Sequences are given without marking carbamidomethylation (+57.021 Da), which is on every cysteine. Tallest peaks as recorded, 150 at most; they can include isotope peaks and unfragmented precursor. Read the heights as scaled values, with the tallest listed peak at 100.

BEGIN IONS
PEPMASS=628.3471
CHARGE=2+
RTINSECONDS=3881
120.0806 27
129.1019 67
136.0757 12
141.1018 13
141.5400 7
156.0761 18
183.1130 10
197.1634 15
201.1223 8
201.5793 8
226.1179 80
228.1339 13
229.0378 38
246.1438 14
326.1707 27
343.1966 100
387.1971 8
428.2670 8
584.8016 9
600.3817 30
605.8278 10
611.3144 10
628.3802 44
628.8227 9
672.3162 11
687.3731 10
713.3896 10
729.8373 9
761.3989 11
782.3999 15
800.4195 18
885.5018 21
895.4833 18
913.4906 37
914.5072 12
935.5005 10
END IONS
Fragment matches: {"343.1966": "y3", "913.4906": "b8", "326.1707": "y3-NH3", "885.5018": "a8", "800.4195": "b7", "895.4833": "b8-H2O", "782.3999": "b7-H2O", "246.1438": "y2", "228.1339": "y2-H2O", "713.3896": "b6"}
Proposed sequence: KILEDNSIPQV, 90%
Modified residues: none
Calculated mass: 1254.6820 Da
Source protein: Pyruvate dehydrogenase E1 component subunit beta, mitochondrial (PDHB, P11177)
Observed mass: 1254.680 Da

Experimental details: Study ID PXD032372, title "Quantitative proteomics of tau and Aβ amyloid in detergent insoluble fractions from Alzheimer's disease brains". The origin of the sample is Homo sapiens. Sample conditions: material: frontal cortex; clinical group: Alzheimer's disease. Digestion: Lys-N. For these measurements the instrument was Orbitrap Eclipse and fragmentation was done by HCD.